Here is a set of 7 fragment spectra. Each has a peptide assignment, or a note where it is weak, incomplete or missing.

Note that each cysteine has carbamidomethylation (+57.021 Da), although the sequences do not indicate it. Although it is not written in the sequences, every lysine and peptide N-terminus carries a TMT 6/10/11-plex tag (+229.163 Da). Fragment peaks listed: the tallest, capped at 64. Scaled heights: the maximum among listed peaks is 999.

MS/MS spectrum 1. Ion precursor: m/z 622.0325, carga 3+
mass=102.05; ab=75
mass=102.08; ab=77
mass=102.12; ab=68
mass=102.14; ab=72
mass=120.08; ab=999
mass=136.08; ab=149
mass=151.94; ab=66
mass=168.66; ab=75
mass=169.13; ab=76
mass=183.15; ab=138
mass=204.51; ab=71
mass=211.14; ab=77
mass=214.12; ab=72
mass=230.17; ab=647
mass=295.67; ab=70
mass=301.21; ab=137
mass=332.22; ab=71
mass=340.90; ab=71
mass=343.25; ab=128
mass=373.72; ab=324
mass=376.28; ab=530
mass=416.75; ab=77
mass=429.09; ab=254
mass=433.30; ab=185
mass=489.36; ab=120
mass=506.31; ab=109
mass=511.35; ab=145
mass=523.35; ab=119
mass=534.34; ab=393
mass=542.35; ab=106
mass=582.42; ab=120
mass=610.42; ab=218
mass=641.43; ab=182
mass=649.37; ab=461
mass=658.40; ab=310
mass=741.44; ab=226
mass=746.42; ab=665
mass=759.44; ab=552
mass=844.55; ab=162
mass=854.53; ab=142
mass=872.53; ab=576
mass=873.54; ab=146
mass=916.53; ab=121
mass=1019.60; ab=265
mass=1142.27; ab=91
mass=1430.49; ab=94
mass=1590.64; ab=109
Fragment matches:
y1 376.28
y2 433.30
y3 534.34
y4 649.37
y5 746.42
y5++ 373.72
b1 343.25
b7 916.53
b3-H2O 511.35
tag ion 230.17
Hits:
1. LSVTTQGSLPDTGK as its M+2 isotope (90%)
Elemental formula: C75[13C]8H142N18[15N]2O27

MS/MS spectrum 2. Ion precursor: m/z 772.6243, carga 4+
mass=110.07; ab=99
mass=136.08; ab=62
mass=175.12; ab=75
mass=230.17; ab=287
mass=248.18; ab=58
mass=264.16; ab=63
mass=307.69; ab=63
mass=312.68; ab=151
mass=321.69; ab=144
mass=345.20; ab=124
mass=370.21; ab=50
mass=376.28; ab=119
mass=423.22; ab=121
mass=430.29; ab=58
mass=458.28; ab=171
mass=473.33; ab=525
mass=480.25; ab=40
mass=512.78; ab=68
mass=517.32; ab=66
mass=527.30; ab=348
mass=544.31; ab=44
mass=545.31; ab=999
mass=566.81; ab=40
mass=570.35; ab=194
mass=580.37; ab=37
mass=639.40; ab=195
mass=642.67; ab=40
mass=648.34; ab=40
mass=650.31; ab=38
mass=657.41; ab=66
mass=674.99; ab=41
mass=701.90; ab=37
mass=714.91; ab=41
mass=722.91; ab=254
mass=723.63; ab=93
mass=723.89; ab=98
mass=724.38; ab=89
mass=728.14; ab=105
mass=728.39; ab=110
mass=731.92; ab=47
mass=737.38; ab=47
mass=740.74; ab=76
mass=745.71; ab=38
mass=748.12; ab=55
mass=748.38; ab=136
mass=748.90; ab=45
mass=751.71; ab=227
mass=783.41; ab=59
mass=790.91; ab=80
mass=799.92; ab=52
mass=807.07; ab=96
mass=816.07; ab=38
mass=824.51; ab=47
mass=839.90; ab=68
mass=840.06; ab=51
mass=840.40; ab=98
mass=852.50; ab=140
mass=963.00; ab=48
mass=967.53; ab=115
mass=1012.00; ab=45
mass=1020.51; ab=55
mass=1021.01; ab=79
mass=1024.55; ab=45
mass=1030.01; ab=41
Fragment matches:
y1 376.28
y2 473.33
y4 657.41
b1 345.20
b2 458.28
b3 545.31
b6 852.50
b7 967.53
b8 1024.55
y4-H2O 639.40
y12-H3PO4++ 799.92
y12-H2O++ 839.90
y12-NH3++ 840.40
b3-H2O 527.30
a2 430.29
a3 517.32
a6 824.51
precursor-H3PO4++++ 748.12
internal PPLN[+0.9840] 423.22
internal PPLN[+0.9840]G 480.25
tag ion 230.17
precursor-H3PO4++++ M+1 748.38
Hits:
1. DLSPPLN[+0.9840]GS[+79.9663]TVS[+79.9663]CSPDRRTPSPK (60%)
2. DLSPPLNGSTVSCSPDRRT[+79.9663]PS[+79.9663]PK as its M+1 isotope (20%)

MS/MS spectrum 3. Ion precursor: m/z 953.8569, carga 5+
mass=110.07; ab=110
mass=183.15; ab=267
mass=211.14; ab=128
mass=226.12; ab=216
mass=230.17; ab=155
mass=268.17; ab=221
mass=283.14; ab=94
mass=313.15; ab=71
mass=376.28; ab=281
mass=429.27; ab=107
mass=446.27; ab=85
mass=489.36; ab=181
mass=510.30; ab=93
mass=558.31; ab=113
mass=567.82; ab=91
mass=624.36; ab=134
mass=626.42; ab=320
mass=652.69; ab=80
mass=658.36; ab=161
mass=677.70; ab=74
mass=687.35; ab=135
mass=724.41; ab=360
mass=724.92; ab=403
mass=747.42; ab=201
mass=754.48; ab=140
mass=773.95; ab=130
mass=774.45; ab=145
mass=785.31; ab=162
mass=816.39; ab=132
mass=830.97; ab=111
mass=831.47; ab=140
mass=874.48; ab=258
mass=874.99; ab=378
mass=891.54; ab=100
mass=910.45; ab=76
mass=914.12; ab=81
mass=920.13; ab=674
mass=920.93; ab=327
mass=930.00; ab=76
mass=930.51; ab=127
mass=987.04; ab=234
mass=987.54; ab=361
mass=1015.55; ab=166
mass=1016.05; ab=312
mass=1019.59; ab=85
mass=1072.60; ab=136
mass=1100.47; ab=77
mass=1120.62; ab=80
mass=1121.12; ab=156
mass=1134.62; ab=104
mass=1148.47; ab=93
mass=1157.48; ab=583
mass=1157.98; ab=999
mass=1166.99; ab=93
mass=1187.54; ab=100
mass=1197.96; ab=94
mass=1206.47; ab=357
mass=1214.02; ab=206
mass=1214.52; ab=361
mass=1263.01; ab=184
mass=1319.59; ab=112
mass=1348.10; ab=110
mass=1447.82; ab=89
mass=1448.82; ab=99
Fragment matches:
y1 376.28
y2 489.36
y3 626.42
y4 754.48
y5 891.54
y5++ 446.27
y6 1019.59
y6++ 510.30
y7 1134.62
y7++ 567.82
y8++ 624.36
y10 1447.82
y10++ 724.41
y11++ 773.95
y12++ 830.97
y13++ 874.48
y15++ 987.04
y15+++ 658.36
y16++ 1015.55
y18++ 1120.62
y18+++ 747.42
b3 429.27
b4 558.31
b5 687.35
b6 816.39
b9 1187.54
b20++ 1206.47
b21++ 1263.01
y14-NH3++ 930.00
b20-H3PO4++ 1157.48
b20-NH3++ 1197.96
b21-H3PO4++ 1214.02
internal IP-CO 183.15
internal IP 211.14
internal PQ 226.12
internal PLG 268.17
internal GPQ 283.14
internal PQS 313.15
H immonium 110.07
tag ion 230.17
y10++ M+1 724.92
y11++ M+1 774.45
y12++ M+1 831.47
y13++ M+1 874.99
y14-NH3++ M+1 930.51
y15++ M+1 987.54
y16++ M+1 1016.05
y18++ M+1 1121.12
b20-H3PO4++ M+1 1157.98
b21-H3PO4++ M+1 1214.52
y10 M+1 1448.82
Hits:
1. GAAEEEQQDS[+79.9663]GSEPRGDEDDIPLGPQSNVSLLDQHQHLK as its M+1 isotope (60%)
2. GAAEEEQQDSGS[+79.9663]EPRGDEDDIPLGPQSNVSLLDQHQHLK as its M+1 isotope (40%)
Same sequence; the site is what is uncertain.

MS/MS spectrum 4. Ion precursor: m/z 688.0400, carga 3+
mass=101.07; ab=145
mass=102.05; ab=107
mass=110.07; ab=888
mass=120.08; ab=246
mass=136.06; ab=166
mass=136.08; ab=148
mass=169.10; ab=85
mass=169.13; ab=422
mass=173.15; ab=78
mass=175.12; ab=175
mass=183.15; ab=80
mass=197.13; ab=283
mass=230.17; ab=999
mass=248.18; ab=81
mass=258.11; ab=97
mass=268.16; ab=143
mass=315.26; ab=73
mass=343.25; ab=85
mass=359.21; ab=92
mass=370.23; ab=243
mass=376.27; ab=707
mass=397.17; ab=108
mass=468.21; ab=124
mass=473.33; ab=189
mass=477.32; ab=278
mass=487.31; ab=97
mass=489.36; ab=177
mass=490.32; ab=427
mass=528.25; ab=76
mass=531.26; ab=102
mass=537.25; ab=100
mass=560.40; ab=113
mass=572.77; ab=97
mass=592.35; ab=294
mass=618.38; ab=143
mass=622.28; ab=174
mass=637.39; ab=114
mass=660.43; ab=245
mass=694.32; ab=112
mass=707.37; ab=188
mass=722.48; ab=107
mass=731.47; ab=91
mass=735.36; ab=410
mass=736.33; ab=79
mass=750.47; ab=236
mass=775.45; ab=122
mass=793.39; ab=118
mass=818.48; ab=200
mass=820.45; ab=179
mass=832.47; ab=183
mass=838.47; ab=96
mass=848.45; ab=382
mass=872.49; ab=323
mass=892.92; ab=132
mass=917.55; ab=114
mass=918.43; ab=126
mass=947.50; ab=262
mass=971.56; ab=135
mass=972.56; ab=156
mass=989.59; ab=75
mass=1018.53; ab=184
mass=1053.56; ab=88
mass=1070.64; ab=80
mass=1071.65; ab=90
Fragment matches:
y1 376.27
y2 489.36
y3 560.40
y5 818.48
y6 917.55
b1 397.17
b3 622.28
b4 736.33
b7++ 537.25
b8++ 572.77
y7-NH3 971.56
b6-H3PO4 838.47
b6-H2O 918.43
b7-H2O++ 528.25
Q immonium 101.07
E immonium 102.05
H immonium 110.07
tag ion 230.17
y7-NH3 M+1 972.56
Hits:
1. S[+79.9663]PQNLSHAVEEALK as its M+1 isotope (99%)
Elemental formula: C81[13C]8H148N21[15N]2O30P | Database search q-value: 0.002

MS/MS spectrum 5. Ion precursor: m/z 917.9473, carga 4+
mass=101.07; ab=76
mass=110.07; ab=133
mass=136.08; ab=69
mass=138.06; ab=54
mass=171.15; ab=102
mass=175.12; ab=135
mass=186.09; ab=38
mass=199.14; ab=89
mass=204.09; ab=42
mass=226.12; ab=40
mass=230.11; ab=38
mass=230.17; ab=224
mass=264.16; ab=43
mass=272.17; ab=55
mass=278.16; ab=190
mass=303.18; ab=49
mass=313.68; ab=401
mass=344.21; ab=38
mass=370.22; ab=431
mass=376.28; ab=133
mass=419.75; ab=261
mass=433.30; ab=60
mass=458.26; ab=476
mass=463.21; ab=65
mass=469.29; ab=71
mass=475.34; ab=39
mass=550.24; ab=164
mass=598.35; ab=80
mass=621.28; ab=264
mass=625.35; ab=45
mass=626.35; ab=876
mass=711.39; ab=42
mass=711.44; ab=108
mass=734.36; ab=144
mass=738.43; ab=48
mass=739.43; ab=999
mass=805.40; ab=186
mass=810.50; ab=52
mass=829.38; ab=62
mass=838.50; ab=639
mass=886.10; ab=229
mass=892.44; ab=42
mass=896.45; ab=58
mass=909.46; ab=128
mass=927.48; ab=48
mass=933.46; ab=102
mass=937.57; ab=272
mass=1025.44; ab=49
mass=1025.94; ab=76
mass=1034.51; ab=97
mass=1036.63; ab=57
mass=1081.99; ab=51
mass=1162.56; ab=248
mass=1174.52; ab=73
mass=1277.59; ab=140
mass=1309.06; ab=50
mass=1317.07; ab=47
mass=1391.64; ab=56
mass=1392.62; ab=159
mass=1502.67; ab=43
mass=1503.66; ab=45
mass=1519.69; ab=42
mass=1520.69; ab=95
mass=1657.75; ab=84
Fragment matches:
y1 175.12
y2 303.18
y3 463.21
y4 550.24
y5 621.28
y6 734.36
y7 805.40
y8 933.46
y9 1034.51
y11 1162.56
y12 1277.59
y13 1392.62
y14 1520.69
y15 1657.75
y15++ 829.38
y18++ 1025.44
y19++ 1081.99
y21++ 1174.52
y24++ 1317.07
b1 344.21
b2 458.26
b4 626.35
b5 739.43
b6 838.50
b7 937.57
b8 1036.63
y14-H2O 1502.67
y14-NH3 1503.66
a4 598.35
a5 711.44
a6 810.50
internal VV-CO 171.15
internal GQ 186.09
internal VV 199.14
internal TQ 230.11
Q immonium 101.07
H immonium 110.07
Y immonium 136.08
tag ion 230.17
y18++ M+1 1025.94
Hits:
1. NNPAIVVVGNNGQINYDHQN[+0.9840]DGATQALASCQR (95%)
Elemental formula: C149[13C]4H243N48[15N]O54S | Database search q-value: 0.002

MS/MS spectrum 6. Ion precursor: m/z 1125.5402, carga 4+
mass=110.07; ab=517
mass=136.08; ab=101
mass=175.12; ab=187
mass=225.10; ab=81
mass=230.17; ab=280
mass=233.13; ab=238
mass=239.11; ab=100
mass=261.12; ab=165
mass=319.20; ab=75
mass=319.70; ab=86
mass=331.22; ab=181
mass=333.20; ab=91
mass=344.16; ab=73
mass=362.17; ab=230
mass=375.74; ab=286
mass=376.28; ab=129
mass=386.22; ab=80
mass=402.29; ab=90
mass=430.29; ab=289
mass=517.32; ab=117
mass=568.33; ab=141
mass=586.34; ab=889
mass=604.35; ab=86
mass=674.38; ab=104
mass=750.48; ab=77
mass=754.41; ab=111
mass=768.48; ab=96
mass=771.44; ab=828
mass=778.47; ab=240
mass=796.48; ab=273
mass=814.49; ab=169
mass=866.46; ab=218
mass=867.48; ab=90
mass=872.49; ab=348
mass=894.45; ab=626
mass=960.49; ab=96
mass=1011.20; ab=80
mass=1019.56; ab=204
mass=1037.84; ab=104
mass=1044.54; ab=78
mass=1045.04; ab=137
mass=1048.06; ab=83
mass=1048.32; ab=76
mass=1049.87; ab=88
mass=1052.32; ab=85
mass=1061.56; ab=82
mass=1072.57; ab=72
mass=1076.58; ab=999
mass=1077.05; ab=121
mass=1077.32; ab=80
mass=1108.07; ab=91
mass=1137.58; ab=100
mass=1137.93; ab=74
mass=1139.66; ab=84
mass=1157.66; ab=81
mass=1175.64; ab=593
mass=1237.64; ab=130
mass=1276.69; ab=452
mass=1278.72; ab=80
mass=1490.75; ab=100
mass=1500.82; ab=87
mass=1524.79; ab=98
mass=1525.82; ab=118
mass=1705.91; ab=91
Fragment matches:
y1 175.12
y6 674.38
y7 771.44
y7++ 386.22
y8 872.49
y9 1019.56
y10 1076.58
y11 1175.64
y12 1276.69
y20++ 1045.04
b1 331.22
b2 430.29
b3 517.32
b4 604.35
b6 814.49
y7-NH3 754.41
b4-H2O 586.34
b6-H2O 796.48
a2 402.29
internal SH 225.10
internal PY-CO 233.13
internal HT 239.11
internal PY 261.12
H immonium 110.07
Y immonium 136.08
tag ion 230.17
Hits:
1. TVSSPIPYT[+79.9663]PS[+79.9663]PS[+79.9663]SSRPISPGLSYASHTVGFTPPTSLTR (20%)
2. TVSSPIPYT[+79.9663]PSPS[+79.9663]SSRPIS[+79.9663]PGLSYASHTVGFTPPTSLTR (20%)
3. TVSS[+79.9663]PIPYT[+79.9663]PSPS[+79.9663]SSRPISPGLSYASHTVGFTPPTSLTR (15%)
4. TVSS[+79.9663]PIPY[+79.9663]T[+79.9663]PSPSSSRPISPGLSYASHTVGFTPPTSLTR (10%)
Same sequence; the site is what is uncertain.

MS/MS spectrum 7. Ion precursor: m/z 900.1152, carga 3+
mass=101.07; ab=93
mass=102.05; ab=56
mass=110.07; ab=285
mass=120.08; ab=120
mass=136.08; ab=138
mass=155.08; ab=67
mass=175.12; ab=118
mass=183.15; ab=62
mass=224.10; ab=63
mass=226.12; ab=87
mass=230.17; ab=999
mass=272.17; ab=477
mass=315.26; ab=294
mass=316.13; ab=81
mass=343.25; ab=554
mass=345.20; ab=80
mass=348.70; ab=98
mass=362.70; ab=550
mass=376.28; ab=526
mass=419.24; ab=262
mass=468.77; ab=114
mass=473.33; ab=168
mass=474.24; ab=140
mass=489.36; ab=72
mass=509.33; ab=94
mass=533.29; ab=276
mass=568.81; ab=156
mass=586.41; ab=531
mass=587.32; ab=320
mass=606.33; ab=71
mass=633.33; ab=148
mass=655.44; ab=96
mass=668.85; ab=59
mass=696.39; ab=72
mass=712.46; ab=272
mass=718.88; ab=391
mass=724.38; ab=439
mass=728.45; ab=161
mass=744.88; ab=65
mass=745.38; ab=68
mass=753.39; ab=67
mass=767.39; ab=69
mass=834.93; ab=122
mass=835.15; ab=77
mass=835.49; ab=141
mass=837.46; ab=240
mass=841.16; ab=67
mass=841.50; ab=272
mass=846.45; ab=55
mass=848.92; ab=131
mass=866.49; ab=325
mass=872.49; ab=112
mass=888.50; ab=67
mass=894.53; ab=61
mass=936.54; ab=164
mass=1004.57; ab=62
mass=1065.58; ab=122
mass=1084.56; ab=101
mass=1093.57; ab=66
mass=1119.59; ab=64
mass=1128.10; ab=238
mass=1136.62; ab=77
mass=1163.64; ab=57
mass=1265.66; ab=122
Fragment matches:
y1 376.28
y2 489.36
y3 586.41
b1 345.20
b2 474.24
b3 587.32
b4 724.38
b4++ 362.70
b5 837.46
b5++ 419.24
y4-H3PO4 655.44
y5-H3PO4 712.46
y6-H3PO4 841.50
y7-H3PO4 1004.57
a4 696.39
E immonium 102.05
H immonium 110.07
Y immonium 136.08
tag ion 230.17
Hits:
1. DELHIIEAEAMNYEGS[+79.9663]PIK as its M+1 isotope (95%)
Elemental formula: C110[13C]8H188N25[15N]2O40PS

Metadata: The sample under study is from Rattus norvegicus. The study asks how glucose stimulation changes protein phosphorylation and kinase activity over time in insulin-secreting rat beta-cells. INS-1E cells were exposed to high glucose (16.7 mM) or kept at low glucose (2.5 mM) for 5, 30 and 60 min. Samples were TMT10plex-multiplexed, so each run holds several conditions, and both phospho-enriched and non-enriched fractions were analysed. RIPA lysis, TCEP reduction, iodoacetamide alkylation, methanol/chloroform precipitation, trypsin/LysC digestion, TMT10plex labelling and pooling, TiO2 phosphopeptide enrichment; nano RP-LC MS/MS on an LTQ Orbitrap Elite with C18 PepMap columns. Digestion enzyme: trypsin. Mass spectrometer: LTQ Orbitrap Elite.